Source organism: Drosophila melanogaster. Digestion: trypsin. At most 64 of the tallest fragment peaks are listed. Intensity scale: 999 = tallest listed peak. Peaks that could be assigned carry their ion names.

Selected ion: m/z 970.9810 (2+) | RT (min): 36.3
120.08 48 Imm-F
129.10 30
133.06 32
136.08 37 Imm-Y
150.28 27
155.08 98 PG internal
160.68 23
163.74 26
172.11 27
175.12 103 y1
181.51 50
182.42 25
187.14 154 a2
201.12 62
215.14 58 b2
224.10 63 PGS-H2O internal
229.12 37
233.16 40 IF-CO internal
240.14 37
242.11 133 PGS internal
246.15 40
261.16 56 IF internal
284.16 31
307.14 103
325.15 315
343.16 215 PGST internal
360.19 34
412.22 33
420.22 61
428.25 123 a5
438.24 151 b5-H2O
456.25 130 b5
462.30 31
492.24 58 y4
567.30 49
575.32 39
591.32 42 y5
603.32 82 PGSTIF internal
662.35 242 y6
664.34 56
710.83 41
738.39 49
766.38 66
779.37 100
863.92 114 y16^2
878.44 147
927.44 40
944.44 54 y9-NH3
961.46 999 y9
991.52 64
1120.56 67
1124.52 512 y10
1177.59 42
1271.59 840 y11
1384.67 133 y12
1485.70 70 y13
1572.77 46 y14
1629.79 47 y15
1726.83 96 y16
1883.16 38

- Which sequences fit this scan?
  1. TIPGSTIFYPSDAVSTER (0.99)

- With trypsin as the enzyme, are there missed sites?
  No site was missed.

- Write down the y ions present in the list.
  y1, y4, y5, y6, y9, y10, y11, y12, y13, y14, y15 and y16.